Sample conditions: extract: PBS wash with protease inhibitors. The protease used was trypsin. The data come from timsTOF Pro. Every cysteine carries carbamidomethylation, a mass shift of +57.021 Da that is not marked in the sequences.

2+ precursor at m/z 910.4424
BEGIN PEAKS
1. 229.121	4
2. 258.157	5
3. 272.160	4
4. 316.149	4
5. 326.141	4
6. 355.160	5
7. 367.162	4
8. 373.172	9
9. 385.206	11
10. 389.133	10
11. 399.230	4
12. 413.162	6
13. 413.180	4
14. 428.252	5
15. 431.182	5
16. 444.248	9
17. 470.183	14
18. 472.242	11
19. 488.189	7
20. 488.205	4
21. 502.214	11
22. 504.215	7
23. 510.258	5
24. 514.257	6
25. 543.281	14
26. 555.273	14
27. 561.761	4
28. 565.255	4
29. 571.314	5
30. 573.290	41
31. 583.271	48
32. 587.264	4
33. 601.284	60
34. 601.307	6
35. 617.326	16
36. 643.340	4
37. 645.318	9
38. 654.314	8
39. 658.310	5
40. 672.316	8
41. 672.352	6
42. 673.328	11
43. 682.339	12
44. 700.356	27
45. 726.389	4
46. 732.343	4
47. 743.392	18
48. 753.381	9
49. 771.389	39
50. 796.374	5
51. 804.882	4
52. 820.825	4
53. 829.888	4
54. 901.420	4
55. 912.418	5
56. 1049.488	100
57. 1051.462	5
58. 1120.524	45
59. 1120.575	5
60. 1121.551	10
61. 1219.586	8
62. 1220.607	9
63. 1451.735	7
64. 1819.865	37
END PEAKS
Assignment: EVSDGIVAPGYEEDALR
How sure: 0.99
PTMs: none; Precursor error: +3.7 ppm; Matched intensity: 67%; Backbone bonds with an ion: 8 of 16; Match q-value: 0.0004; Measured neutral mass: 1818.870 Da; Residues the ladder does not order: E1-V2, P9-Y11, E12-R17
Matched peaks: 732.343 -> y6, 1049.488 -> y9, 1120.524 -> y10, 1219.586 -> y11, 796.374 -> y15²⁺, 229.121 -> b2, 316.149 -> b3, 431.182 -> b4, 488.205 -> b5, 601.284 -> b6, 700.356 -> b7, 771.389 -> b8, 601.307 -> y11-H2O²⁺, 413.162 -> b4-H2O, 470.183 -> b5-H2O, 583.271 -> b6-H2O, 682.339 -> b7-H2O, 753.381 -> b8-H2O, 573.290 -> a6, 672.352 -> a7, 743.392 -> a8, 901.420 -> prec-H2O²⁺, 1819.865 -> prec, 373.172 -> int SDGI, 385.206 -> int DGIV